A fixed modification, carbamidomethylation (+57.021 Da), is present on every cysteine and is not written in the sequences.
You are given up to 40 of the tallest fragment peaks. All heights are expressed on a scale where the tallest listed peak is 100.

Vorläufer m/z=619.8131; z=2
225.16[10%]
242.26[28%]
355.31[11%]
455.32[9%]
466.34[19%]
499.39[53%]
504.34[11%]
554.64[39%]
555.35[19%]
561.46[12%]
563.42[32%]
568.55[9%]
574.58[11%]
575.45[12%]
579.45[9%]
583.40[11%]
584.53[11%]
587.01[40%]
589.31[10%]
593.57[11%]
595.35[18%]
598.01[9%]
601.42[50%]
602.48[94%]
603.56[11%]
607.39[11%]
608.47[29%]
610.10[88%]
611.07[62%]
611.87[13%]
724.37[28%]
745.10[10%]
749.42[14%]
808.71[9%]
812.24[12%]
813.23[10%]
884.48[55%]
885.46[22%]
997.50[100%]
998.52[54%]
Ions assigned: 225.16 = b2-NH3, 242.26 = b2, 355.31 = b3, 466.34 = y3, 499.39 = y7²⁺, 563.42 = y8²⁺, 595.35 = y4, 724.37 = y5, 884.48 = y6, 885.46 = y6 13C, 997.50 = y7, 998.52 = y7 13C
Call: LQLCEEYKR, probability 0.99
Monoisotopic mass: 1237.6125 Da
Precursor error: -0.7 ppm
Share of listed intensity explained: 40%
Backbone bonds with an ion: 6 of 8
Order not shown by the fragments: Y7-R9

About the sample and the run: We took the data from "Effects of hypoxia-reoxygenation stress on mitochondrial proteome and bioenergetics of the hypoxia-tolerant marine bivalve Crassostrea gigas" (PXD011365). The sample was prepared from Magallana gigas. Conditions of this sample: material: gill mitochondria; extract: phosphoprotein-enriched mitochondrial proteins. Peptides were generated by digestion with trypsin. Fragment m/z values are accurate only to about 0.5.